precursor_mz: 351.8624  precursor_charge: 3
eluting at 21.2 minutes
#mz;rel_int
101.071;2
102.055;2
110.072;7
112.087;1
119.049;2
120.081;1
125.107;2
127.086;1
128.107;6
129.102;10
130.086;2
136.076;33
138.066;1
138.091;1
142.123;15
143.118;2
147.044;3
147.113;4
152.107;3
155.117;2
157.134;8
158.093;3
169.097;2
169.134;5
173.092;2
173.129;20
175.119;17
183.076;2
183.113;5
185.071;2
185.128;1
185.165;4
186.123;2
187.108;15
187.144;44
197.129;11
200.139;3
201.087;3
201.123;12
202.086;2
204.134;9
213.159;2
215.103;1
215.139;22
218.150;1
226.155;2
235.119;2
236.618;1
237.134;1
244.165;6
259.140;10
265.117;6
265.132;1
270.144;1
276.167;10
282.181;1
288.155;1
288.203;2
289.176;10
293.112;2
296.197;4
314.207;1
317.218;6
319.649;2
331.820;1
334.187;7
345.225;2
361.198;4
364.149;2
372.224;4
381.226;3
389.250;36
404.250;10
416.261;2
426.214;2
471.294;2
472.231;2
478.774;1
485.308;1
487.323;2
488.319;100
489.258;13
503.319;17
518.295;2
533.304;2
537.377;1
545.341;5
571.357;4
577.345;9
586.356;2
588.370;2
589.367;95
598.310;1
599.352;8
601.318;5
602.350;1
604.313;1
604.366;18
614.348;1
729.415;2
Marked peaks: 102.06 (Imm-E) | 110.07 (Imm-H) | 129.10 (y1-H2O) | 130.09 (y1-NH3) | 136.08 (Imm-Y) | 147.11 (y1) | 226.16 (y2-H2O) | 244.17 (y2) | 265.12 (a2) | 289.18 (y5^2+) | 293.11 (b2) | 364.15 (b3) | 381.23 (y3) | 577.35 (y5)
Match: YEALPVHPK, 90%
Modifications: none | Mass error: -0.1 ppm | Intensity explained: 13% | Backbone bonds with an ion: 6 of 8 | Protein's organism: Mycobacterium tuberculosis | Measured neutral mass: 1052.565 Da

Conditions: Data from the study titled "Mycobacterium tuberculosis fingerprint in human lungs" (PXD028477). The study's record names Homo sapiens and Mycobacterium tuberculosis H37Rv. Recorded for this sample: material: exhaled breath condensate; extract: total protein, trypsin digest. For digestion, trypsin was used. The mass spectrometer was Q Exactive HF-X.